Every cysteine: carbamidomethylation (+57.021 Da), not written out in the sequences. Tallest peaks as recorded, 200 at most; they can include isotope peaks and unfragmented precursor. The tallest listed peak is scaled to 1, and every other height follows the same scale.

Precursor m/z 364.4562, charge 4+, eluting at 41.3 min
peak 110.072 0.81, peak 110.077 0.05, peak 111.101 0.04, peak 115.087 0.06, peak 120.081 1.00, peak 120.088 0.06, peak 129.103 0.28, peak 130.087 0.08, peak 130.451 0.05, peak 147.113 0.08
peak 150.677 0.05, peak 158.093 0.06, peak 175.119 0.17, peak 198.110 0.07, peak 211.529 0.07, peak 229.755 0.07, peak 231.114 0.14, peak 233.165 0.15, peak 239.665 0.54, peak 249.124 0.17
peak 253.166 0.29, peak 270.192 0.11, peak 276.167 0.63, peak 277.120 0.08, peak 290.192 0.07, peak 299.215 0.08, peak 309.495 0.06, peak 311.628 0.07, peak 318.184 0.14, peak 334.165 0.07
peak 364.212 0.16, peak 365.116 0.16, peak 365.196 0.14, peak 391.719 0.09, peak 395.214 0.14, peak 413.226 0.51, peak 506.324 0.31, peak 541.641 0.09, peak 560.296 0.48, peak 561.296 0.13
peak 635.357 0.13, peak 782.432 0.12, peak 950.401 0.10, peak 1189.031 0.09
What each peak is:
y1 +R: 175.12
y2 +T: 276.17
y3 +H: 413.23
y4 +F: 560.30
b2 +LR: 270.19
b4 +VH: 506.32
b5 +E: 635.36
b5++: 318.18
b6 +F: 782.43
b6++: 391.72
y1-NH3: 158.09
y3-H2O: 395.21
y3-H2O++: 198.11
b2-NH3: 253.17
internal EF-CO: 249.12
internal EF: 277.12
immonium H: 110.07
immonium F: 120.08
y4 isotope: 561.30
Best match: LRVHEFIFHTR
Certainty: almost certain
Chemical formula: C68H103N21O15 | Monoisotopic mass: 1453.7943 Da | Share of listed intensity explained: 66% | Protein: 1-phosphatidylinositol 4,5-bisphosphate phosphodiesterase zeta-1 (PLCZ1, Q86YW0) | Measured neutral mass: 1453.796 Da | Order not shown by the fragments: L1-R2, V3-H4

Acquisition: The sample comes from Homo sapiens. Cleaved with trypsin. Precursor fragmentation: HCD.